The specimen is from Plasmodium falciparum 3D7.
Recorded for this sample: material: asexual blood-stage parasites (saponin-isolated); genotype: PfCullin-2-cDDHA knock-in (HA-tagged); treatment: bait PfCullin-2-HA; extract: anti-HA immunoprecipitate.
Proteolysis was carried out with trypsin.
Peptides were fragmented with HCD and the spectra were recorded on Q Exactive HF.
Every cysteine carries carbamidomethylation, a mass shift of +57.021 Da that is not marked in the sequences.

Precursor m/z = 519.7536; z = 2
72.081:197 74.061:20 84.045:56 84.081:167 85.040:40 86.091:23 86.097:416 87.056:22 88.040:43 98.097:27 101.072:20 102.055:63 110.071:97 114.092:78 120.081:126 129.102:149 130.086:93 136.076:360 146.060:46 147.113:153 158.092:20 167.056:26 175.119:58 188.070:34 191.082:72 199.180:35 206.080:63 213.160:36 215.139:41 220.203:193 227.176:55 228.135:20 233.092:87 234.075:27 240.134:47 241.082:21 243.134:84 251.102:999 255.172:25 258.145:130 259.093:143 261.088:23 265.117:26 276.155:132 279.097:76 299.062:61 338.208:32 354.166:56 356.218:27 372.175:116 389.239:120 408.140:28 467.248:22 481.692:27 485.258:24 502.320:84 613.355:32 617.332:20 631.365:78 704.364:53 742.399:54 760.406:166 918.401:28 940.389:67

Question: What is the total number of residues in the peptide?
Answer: 8 residues in total.

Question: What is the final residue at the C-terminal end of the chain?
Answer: K, lysine.

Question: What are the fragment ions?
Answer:
| m/z | ion |
|---|---|
| 251.102 | a2 |
| 86.097 | imm. L/I |
| 136.076 | imm. Y |
| 84.081 | imm. K-NH3 |
| 760.406 | y6 |
| 147.113 | y1 |
| 129.102 | y1-H2O |
| 259.093 | internal-EE |
| 276.155 | y2 |
| 258.145 | y2-H2O |
| 389.239 | y3 |
| 372.175 | internal-EEL |
| 130.086 | y1-NH3 |
| 502.320 | y4 |
| 243.134 | internal-EL |
| 631.365 | y5 |
| 279.097 | b2 |
| 102.055 | imm. E |
| 354.166 | internal-EEL-H2O |
| 84.045 | imm. E-H2O |
| 227.176 | internal-LL |
| 742.399 | y6-H2O |
| 88.040 | a1 |
| 215.139 | internal-EL-CO |
| 199.180 | internal-LL-CO |
| 613.355 | y5-H2O |
| 338.208 | internal-ELL-H2O |
| 408.140 | b3 |
| 356.218 | internal-ELL |
| 485.258 | internal-EELL |
| 261.088 | b2-H2O |
| 241.082 | internal-EE-H2O |

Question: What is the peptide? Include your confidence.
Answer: DYEELLEK
How sure: near certain
Alternative assignments: none

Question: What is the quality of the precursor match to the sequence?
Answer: theoretical_mz=519.7531; error=+0.9 ppm.